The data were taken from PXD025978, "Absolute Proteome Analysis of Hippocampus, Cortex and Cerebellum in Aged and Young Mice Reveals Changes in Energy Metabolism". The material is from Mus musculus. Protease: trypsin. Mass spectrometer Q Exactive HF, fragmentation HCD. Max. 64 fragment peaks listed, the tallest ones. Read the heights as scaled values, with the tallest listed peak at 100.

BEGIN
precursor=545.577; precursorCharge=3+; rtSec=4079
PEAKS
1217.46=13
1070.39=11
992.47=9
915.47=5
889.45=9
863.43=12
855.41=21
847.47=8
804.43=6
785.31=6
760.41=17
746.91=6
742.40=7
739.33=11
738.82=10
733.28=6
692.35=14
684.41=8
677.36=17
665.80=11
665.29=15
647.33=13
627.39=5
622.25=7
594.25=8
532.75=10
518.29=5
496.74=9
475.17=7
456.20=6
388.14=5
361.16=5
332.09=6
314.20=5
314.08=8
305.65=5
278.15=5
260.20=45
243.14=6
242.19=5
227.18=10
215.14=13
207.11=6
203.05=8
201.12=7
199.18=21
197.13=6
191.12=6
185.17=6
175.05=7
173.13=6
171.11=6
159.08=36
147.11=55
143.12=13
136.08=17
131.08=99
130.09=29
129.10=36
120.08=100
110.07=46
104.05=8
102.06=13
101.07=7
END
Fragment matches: {"102.06": "imm. E", "110.07": "imm. H", "120.08": "imm. F", "129.10": "y1-H2O", "130.09": "y1-NH3", "131.08": "a2", "136.08": "imm. Y", "147.11": "y1", "159.08": "b2", "242.19": "y2-H2O", "260.20": "y2", "278.15": "a3", "475.17": "internal SCFH", "496.74": "y8 2+", "665.29": "y11 2+", "692.35": "y6", "738.82": "y12 2+", "739.33": "y12 2+ isotope", "855.41": "y7", "992.47": "y8"}
Peptide candidates:
* SAFSCFHYSTEDIK 0.99
Mods: none; Calculated mass: 1633.7083 Da; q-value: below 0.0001; Source protein: Mitochondrial intermembrane space import and assembly protein 40 (Chchd4, Q8VEA4); Residues: 70-83; Organism: Mus musculus; Measured neutral mass: 1633.709 Da